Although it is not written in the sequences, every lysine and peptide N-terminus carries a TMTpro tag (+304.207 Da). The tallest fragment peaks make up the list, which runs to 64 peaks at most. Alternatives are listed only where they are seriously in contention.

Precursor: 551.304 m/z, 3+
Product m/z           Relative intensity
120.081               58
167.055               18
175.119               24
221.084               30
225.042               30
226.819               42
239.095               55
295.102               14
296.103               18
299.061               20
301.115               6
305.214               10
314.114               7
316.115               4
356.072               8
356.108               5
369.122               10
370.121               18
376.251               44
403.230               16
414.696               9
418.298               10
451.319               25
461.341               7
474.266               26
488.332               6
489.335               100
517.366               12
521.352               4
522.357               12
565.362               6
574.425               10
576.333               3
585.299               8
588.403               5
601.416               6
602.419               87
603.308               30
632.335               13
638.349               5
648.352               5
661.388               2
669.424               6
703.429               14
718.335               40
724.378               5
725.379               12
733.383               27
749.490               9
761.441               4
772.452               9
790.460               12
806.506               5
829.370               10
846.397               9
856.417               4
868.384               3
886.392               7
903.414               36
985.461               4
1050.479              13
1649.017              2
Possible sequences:
1. ALIFGQDEAIDR, 99%
Mods: only the fixed ones; Elemental formula: C67[13C]7H119N17[15N]2O23; Monoisotopic mass: 1650.8902 Da; Bond coverage: 10 of 11; Protein: ATP-dependent Clp protease subunit (clpA, Q6MNG8); Organism: Bdellovibrio bacteriovorus
Identified fragments: 120.081 = F immonium, 175.119 = y(1), 301.115 = int GQD, 305.214 = whole tag, 316.115 = int DEA, 376.251 = b(1), 403.230 = y(3), 414.696 = y(7)-H2O 2+, 461.341 = a(2), 474.266 = y(4), 489.335 = b(2), 574.425 = a(3), 585.299 = y(5)-H2O, 602.419 = b(3), 603.308 = y(5), 718.335 = y(6), 749.490 = b(4), 806.506 = b(5), 829.370 = y(7)-NH3, 846.397 = y(7), 886.392 = y(8)-NH3, 903.414 = y(8), 1050.479 = y(9)

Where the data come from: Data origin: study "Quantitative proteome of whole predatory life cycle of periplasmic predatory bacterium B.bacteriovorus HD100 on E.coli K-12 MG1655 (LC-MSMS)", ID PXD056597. The sample under study is from Bdellovibrio bacteriovorus HD100. The sample: strain: HD100 and K-12 MG1655; material: cell pellet; genotype: wild type; medium: Ca/HEPES buffer. Enzymatic digestion was performed using trypsin. The instrument was Orbitrap Fusion Lumos.